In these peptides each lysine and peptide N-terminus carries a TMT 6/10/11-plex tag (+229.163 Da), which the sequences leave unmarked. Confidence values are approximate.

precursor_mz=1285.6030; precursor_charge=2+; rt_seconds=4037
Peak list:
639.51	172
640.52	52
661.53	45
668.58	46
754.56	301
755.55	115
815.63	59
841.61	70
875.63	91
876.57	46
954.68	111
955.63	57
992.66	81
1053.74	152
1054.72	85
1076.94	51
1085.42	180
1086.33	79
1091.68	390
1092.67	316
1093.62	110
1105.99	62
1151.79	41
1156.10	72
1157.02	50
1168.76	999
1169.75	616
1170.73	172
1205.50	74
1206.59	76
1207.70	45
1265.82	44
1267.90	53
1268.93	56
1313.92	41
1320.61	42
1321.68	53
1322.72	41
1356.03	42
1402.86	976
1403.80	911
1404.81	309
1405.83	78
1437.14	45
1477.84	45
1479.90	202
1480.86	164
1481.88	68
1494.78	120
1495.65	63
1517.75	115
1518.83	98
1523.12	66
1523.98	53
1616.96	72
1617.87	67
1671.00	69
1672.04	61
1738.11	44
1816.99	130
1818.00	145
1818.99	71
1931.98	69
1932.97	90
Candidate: FFN[+0.9840]DSIVDPVDSEWFGFYR (fairly high)
Chemical formula: C120[13C]4H165N24[15N]O35 | Monoisotopic mass: 2569.2004 Da | Error: -3.5 ppm | Share of listed intensity explained: 73% | Backbone bonds with an ion: 10 of 18 | Order not fixed by the main ion series: F1-N3, S12-E13, W14-R19
Fragment annotation:
1168.76 b8+
1402.86 y11+
1403.80 y11+ M+1
1169.75 b8+ M+1
1091.68 y8+
1092.67 y8+ M+1
754.56 b4+
1479.90 b11+
639.51 b3+
1480.86 b11+ M+1
1053.74 b7+
1818.00 y15+ M+1
1816.99 y15+
755.55 b4+ M+1
1517.75 y12+
954.68 b6+
1518.83 y12+ M+1
875.63 y6+
1932.97 y16+ M+1
1054.72 b7+ M+1
1206.59 y9+
1616.96 y13+
841.61 b5+
1931.98 y16+
1617.87 y13+ M+1
955.63 b6+ M+1
640.52 b3+ M+1
876.57 y6+ M+1
1207.70 y9+ M+1
1265.82 b9+
1151.79 b8-NH3+

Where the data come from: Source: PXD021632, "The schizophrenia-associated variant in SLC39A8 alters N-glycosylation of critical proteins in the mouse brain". Sampled organism(s): Mus musculus. The sample: material: cerebral cortex; time: adult; extract: N-glycopeptides (HILIC and multi-lectin enrichment, PNGase F deglycosylated); fraction: 9. Proteolysis was carried out with trypsin. MS/MS on Orbitrap Fusion Lumos, fragmentation by CID. Fragments were measured at unit resolution, so match them within 0.5 m/z.